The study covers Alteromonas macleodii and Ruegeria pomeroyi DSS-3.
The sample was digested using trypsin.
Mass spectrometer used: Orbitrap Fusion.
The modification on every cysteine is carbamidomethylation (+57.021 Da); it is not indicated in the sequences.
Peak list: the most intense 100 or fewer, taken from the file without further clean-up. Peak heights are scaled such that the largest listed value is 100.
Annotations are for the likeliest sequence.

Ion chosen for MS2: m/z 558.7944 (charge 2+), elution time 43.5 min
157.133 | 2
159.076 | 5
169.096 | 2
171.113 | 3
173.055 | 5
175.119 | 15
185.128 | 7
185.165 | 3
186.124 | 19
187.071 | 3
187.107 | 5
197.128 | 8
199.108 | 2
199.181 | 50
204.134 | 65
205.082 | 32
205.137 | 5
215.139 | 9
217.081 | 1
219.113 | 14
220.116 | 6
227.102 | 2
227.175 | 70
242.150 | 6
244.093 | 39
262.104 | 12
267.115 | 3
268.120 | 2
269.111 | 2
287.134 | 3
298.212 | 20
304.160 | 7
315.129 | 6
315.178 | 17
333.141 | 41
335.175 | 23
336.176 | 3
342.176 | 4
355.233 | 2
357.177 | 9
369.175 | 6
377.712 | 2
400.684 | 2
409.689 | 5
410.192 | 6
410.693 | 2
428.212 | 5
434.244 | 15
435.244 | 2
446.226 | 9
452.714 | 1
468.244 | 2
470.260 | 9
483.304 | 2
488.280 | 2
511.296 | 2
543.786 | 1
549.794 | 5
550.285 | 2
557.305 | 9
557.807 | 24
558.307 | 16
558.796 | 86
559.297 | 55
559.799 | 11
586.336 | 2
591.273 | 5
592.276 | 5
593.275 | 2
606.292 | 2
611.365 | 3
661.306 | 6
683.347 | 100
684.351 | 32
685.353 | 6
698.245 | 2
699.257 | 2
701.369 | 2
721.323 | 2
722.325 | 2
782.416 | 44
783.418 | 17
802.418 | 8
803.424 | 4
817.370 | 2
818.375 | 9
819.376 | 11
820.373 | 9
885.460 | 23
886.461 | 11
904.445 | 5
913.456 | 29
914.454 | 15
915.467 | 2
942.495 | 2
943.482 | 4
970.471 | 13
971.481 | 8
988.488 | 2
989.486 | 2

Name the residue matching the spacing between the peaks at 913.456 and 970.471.
That is a gap of 57.015, so it matches glycine (G) (residue mass 57.021).

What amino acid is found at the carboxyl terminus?
K, lysine.

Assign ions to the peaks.
ion	m/z
y2 +GK	204.13
y3 +M	335.18
y4 +V	434.24
y6 +GD	606.29
y8 +PV	802.42
b2 +SA	159.08
b3 +R	315.18
b5 +PV	511.30
b7 +GD	683.35
b7++	342.18
b8 +V	782.42
b9 +M	913.46
b10 +G	970.47
y2-H2O	186.12
y2-NH3	187.11
a5	483.30
a9	885.46
precursor-H2O++	549.79
precursor-NH3++	550.29
precursor++	558.80
int PVGD	369.18
int PVGDV	468.24
y2 13C	205.14
y3 13C	336.18
y4 13C	435.24
precursor++ 13C	559.30
precursor++ 13C2	559.80
b7 13C	684.35
b7 13C2	685.35
b8 13C	783.42
y8 13C	803.42
a9 13C	886.46
b9 13C	914.45
b10 13C	971.48

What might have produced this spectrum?
SARPVGDVMGK
How sure: 99%

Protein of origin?
DNA gyrase subunit A (gyrA, Q5LRS4, Ruegeria pomeroyi), residues 81 to 91.

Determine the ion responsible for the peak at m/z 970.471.
m/z 970.471 corresponds to b10, i.e. the first 10 residues (SARPVGDVMG), charge 1+.